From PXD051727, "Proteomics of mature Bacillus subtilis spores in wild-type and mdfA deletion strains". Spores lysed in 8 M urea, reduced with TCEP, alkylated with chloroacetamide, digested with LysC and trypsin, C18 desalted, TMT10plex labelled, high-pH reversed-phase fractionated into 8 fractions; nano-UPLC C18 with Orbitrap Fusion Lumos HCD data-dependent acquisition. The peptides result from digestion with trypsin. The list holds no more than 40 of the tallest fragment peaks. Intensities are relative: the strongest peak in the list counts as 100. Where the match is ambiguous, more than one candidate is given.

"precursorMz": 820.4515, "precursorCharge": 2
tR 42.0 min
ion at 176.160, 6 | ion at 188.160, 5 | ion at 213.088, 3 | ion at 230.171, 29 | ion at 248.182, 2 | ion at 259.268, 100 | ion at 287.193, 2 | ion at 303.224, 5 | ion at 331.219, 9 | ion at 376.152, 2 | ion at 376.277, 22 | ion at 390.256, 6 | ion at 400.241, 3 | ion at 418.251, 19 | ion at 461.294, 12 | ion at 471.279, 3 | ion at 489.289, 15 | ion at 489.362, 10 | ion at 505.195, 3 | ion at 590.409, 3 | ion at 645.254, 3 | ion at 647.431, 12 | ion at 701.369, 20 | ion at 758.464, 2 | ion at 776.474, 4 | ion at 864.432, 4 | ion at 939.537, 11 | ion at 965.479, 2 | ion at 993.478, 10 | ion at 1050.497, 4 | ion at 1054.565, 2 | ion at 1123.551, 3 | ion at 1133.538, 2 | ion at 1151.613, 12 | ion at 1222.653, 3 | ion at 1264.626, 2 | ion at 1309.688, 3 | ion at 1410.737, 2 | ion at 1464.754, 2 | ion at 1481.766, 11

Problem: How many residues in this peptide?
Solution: Number of residues: 11.

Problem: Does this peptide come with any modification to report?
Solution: Yes, it has a TMT 6/10/11-plex tag on the N-terminus and a TMT 6/10/11-plex tag on K11.

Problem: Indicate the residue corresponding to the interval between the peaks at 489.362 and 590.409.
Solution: The gap equals 101.047 and corresponds to threonine (T), which has a residue mass of 101.048.

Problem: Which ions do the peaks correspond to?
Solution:
- 376.277: y1 +K[TMT6plex]
- 489.362: y2 +I
- 590.409: y3 +T
- 647.431: y4 +G
- 776.474: y5 +E
- 939.537: y6 +Y
- 1054.565: y7 +D
- 1151.613: y8 +P
- 1222.653: y9 +A
- 1309.688: y10 +S
- 331.219: b1 +[TMT6plex]-T
- 418.251: b2 +S
- 489.289: b3 +A
- 701.369: b5 +PD
- 864.432: b6 +Y
- 993.478: b7 +E
- 1050.497: b8 +G
- 1264.626: b10 +TI
- 758.464: y5-18
- 400.241: b2-18
- 471.279: b3-18
- 1133.538: b9-18
- 303.224: a1
- 390.256: a2
- 461.294: a3
- 965.479: a7
- 213.088: int. PD
- 376.152: int. PDY
- 505.195: int. PDYE
- 230.171: tag ion

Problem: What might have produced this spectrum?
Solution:
1) [TMT6plex]-TSAPDYEGTIK[TMT6plex] | 99%

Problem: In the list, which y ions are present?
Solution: y1, y2, y3, y4, y5, y6, y7, y8, y9 and y10.

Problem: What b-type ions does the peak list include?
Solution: b1, b2, b3, b5, b6, b7, b8 and b10.